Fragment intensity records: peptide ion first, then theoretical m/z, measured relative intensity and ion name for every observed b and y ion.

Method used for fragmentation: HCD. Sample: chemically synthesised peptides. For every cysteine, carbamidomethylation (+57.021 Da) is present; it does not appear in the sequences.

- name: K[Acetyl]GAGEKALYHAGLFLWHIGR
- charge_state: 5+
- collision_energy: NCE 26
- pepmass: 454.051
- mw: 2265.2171
#m/e,Rel. Int.,label
1098.621,5,y9
960.515,9,b9
799.938,16,b15^2
797.452,15,b8
781.447,25,y6
743.396,59,b14^2
669.862,41,b13^2
668.363,53,y5
653.862,25,y11^2
613.330,29,b6
594.670,19,y15^3
585.333,57,y10^2
551.972,71,y14^3
549.814,67,y9^2
549.291,26,b10^2
528.293,33,y13^3
521.303,8,y8^2
490.598,24,y12^3
485.235,21,b5
482.283,95,y4
480.761,9,b9^2
464.761,38,y7^2
436.244,40,y11^3
409.216,8,b12^3
391.227,9,y6^2
390.208,16,b11^3
366.529,50,b10^3
356.193,9,b4
345.224,100,y3
334.685,25,y5^2
299.171,17,b3
241.645,57,y4^2
232.140,36,y2
228.134,19,b2
175.119,7,y1
END

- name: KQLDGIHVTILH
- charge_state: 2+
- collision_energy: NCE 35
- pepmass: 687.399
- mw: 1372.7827
#m/e,Rel. Int.,label
1245.695,1,y11
1218.720,7,b11
1117.636,6,y10
1105.636,7,b10
1004.552,4,y9
992.552,5,b9
891.505,6,b8
889.525,4,y8
792.436,7,b7
719.420,8,y6
655.377,7,b6
582.361,5,y5
559.322,2,y10^2
553.322,3,b10^2
542.293,1,b5
496.780,15,b9^2
485.272,6,b4
483.293,9,y4
446.256,6,b8^2
396.722,12,b7^2
382.245,4,y3
370.245,4,b3
360.214,2,y6^2
269.161,28,y2
257.161,5,b2
156.077,100,y1
END

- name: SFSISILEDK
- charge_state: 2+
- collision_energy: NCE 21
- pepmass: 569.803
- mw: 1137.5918
#m/e,Rel. Int.,label
904.499,100,y8
817.467,16,y7
704.383,45,y6
617.350,9,y5
526.287,4,y9^2
522.256,2,b5
504.266,10,y4
452.753,4,y8^2
435.224,4,b4
391.182,7,y3
322.140,15,b3
262.140,5,y2
235.108,50,b2
147.113,2,y1
END

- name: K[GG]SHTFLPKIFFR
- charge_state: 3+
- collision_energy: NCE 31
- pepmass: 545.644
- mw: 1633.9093
#m/e,Rel. Int.,label
1067.640,3,y8
925.489,2,b7
920.572,4,y7
828.436,51,b6
807.488,100,y6
715.352,32,b5
710.435,35,y5
696.893,3,y11^2
653.377,5,y10^2
582.340,5,y4
568.284,8,b4
469.256,11,y3
467.236,4,b3
463.248,25,b7^2
460.789,4,y7^2
414.722,25,b6^2
404.247,80,y6^2
358.180,17,b5^2
355.721,2,y5^2
330.177,2,b2
322.187,4,y2
284.646,2,b4^2
175.119,3,y1
END

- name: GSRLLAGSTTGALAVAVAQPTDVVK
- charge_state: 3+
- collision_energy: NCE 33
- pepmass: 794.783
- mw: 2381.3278
#m/e,Rel. Int.,label
1426.801,3,b16
1355.764,6,b15
1256.696,20,b14
1197.684,14,y12
1185.659,8,b13
1126.647,22,y11
1072.575,55,b12
1027.578,49,y10
1001.537,11,b11
956.541,43,y9
944.516,5,b10
857.473,57,y8
843.468,5,b9
786.436,18,y7
763.438,14,b17^2
742.421,6,b8
678.386,8,b15^2
658.377,100,y6
655.389,11,b7
628.852,22,b14^2
598.367,11,b6
593.333,18,b13^2
561.324,3,y5
536.791,34,b12^2
527.330,9,b5
501.272,11,b11^2
460.277,8,y4
345.250,9,y3
246.181,9,y2
147.113,17,y1
END

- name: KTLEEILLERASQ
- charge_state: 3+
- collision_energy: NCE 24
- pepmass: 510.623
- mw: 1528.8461
#m/e,Rel. Int.,label
940.571,2,b8
827.487,39,b7
816.457,18,y7
714.403,100,b6
703.373,97,y6
692.396,29,b12^2
648.880,19,b11^2
613.361,12,b10^2
601.319,44,b5
590.289,85,y5
472.277,3,b4
470.789,4,b8^2
465.274,2,y8^2
461.247,16,y4
414.247,18,b7^2
408.732,31,y7^2
357.705,9,b6^2
352.190,43,y6^2
343.234,1,b3
305.146,3,y3
301.163,3,b5^2
295.648,2,y5^2
234.108,13,y2
147.076,22,y1
END

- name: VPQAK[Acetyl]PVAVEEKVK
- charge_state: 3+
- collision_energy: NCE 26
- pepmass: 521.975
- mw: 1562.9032
#m/e,Rel. Int.,label
998.588,17,y9
932.556,7,b9
901.535,7,y8
833.488,37,b8
802.467,90,y7
762.451,43,b7
732.925,70,y13^2
731.430,100,y6
709.406,7,b13^2
684.398,37,y12^2
663.382,17,b6
659.872,7,b12^2
632.361,80,y5
620.369,17,y11^2
584.850,7,y10^2
566.330,97,b5
503.319,23,y4
499.798,27,y9^2
417.248,30,b8^2
401.737,23,y7^2
396.224,3,b4
381.729,33,b7^2
374.276,7,y3
366.219,30,y6^2
332.195,23,b6^2
316.684,3,y5^2
283.668,17,b5^2
246.181,3,y2
197.128,13,b2
147.113,7,y1
END

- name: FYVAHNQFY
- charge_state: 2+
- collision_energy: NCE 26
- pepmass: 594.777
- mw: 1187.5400
#m/e,Rel. Int.,label
1041.479,16,y8
1007.473,48,b8
878.416,84,y7
860.405,95,b7
779.347,31,y6
732.346,12,b6
708.310,15,y5
618.303,9,b5
571.251,5,y4
521.243,2,y8^2
504.240,20,b8^2
481.245,4,b4
457.208,1,y3
439.711,3,y7^2
430.706,48,b7^2
410.207,15,b3
390.177,5,y6^2
366.677,2,b6^2
329.150,61,y2
311.139,96,b2
182.081,100,y1
END

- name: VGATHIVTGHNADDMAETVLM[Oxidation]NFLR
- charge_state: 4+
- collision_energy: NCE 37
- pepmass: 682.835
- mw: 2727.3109
#m/e,Rel. Int.,label
1087.564,2,b11
1009.550,5,y8
973.521,4,b10
910.915,4,b18^2
908.502,3,y7
860.391,14,b17^2
836.462,5,b9
809.434,33,y6
795.870,26,b16^2
779.441,3,b8
760.352,28,b15^2
696.350,25,y5
694.831,100,b14^2
678.393,8,b7
637.318,11,b13^2
605.318,5,y10^2
579.804,9,b12^2
579.325,14,b6
549.314,25,y4
544.286,12,b11^2
487.264,4,b10^2
466.241,10,b5
435.271,7,y3
405.221,6,y6^2
348.679,2,y5^2
329.182,3,b4
288.203,7,y2
228.134,3,b3
175.119,19,y1
157.097,6,b2
END

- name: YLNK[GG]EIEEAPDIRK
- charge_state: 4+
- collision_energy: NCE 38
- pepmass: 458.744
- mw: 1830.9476
#m/e,Rel. Int.,label
1070.584,1,y9
957.500,9,y8
828.457,13,y7
762.378,3,b5
699.415,22,y6
633.336,2,b4
628.378,68,y5
600.317,2,y10^2
535.796,1,y9^2
531.325,34,y4
479.254,3,y8^2
416.298,100,y3
391.198,5,b3
350.211,11,y6^2
314.692,62,y5^2
303.214,9,y2
277.155,13,b2
208.653,8,y3^2
147.113,5,y1
END

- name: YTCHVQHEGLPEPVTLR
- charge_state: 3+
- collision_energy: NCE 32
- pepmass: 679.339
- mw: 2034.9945
#m/e,Rel. Int.,label
1375.733,2,y12
1247.674,2,y11
1225.542,8,b10
1112.458,7,b9
1110.615,6,y10
1055.436,2,b8
981.573,17,y9
936.973,2,y16^2
926.394,4,b7
924.551,4,y8
886.449,5,y15^2
811.467,100,y7
806.434,5,y14^2
789.335,10,b6
737.904,1,y13^2
726.322,2,b12^2
714.414,9,y6
661.801,1,b11^2
661.276,9,b5
624.341,3,y11^2
613.275,12,b10^2
585.372,81,y5
562.208,5,b4
556.733,55,b9^2
528.222,17,b8^2
488.319,3,y4
463.701,12,b7^2
406.237,16,y7^2
389.251,6,y3
293.190,12,y5^2
288.203,2,y2
265.118,5,b2
175.119,7,y1
END

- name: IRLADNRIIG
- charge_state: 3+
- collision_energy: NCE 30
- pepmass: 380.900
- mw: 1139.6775
#m/e,Rel. Int.,label
687.378,1,y6
683.383,2,b6
572.352,4,y5
569.341,10,b5
533.330,3,b9^2
514.304,3,y9^2
476.788,16,b8^2
458.309,1,y4
454.314,2,b4
420.246,100,b7^2
383.277,4,b3
270.192,4,b2
189.123,3,y2
END

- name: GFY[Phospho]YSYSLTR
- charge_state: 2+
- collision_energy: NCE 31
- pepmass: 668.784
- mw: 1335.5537
#m/e,Rel. Int.,label
1132.471,84,y8
889.441,100,y7
726.378,99,y6
698.222,4,b5
639.346,42,y5
611.190,6,b4
476.283,40,y4
448.127,94,b3
389.251,10,y3
276.167,12,y2
205.097,33,b2
175.119,10,y1
END

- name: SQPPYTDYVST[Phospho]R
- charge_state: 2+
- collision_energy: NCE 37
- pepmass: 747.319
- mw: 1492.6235
#m/e,Rel. Int.,label
921.371,16,y7
705.297,22,y5
639.774,26,y10^2
216.098,100,b2
175.119,35,y1
END